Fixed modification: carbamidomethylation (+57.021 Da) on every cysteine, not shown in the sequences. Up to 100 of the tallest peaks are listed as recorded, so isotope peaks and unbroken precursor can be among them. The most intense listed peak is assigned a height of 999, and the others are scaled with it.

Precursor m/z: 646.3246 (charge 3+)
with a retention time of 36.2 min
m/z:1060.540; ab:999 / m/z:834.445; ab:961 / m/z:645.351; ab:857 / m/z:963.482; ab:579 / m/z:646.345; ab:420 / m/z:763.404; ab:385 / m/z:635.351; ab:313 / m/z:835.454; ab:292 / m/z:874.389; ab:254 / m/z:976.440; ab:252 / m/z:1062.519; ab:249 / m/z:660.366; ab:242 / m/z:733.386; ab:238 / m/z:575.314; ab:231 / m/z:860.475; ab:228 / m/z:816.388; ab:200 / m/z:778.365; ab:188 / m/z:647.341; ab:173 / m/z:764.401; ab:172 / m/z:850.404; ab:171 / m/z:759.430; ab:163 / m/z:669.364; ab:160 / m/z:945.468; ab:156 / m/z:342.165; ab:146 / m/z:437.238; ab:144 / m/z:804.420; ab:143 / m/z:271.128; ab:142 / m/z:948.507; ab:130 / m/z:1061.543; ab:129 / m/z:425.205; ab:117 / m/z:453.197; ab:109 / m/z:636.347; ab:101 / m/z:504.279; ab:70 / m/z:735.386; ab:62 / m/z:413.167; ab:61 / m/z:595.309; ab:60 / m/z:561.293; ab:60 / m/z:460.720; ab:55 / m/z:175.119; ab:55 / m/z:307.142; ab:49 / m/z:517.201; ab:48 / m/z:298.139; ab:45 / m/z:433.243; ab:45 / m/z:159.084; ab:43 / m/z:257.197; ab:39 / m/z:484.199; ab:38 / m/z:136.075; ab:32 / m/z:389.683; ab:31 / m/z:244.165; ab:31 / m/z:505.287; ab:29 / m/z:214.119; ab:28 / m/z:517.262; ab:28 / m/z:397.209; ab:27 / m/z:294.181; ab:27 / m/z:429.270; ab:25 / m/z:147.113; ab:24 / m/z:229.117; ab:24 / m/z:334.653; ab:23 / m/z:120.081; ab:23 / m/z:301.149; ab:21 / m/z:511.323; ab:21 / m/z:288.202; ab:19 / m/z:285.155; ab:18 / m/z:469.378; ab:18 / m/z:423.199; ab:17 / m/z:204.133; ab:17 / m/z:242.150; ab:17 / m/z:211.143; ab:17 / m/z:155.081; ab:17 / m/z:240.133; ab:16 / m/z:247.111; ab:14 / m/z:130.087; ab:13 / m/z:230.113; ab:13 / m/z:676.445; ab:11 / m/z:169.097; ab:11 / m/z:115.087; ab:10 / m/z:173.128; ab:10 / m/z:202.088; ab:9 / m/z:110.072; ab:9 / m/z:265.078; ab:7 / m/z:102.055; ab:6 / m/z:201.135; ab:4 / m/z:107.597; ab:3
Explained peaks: {"147.113": "y1 +K", "204.133": "y2 +G", "433.243": "y5 +AAS", "504.279": "y6 +A", "575.314": "y7 +A", "733.386": "y9 +SA", "804.420": "y10 +A", "240.133": "b3 +AAP", "1062.519": "b11", "130.087": "y1-NH3", "561.293": "b6-H2O", "115.087": "a2", "102.055": "immonium E", "505.287": "y6 iso1"}
Likeliest peptide: AAPEPIPEDAAAASAAAAASGK (confidence 0.90)
Mods: none; Formula: C82H133N23O31; Error: -0.9 ppm; Share of listed intensity explained: 11%; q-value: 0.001; From protein: SnoaL-like domain-containing protein (CHLRE_02g088500v5, A0A2K3E146); Organism: Chlamydomonas reinhardtii; Order taken from the database: A1-P3, E4-A11, S14-A15, A18-S20

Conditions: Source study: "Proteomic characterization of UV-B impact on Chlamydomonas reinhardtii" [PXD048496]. Sample from Chlamydomonas reinhardtii. Recorded for this sample: material: cells, membrane-enriched pellet; treatment: UV-B; time: 16 h; medium: High Salt Medium. Proteins were cut into peptides with trypsin. Measurements were performed with Q Exactive HF as the instrument.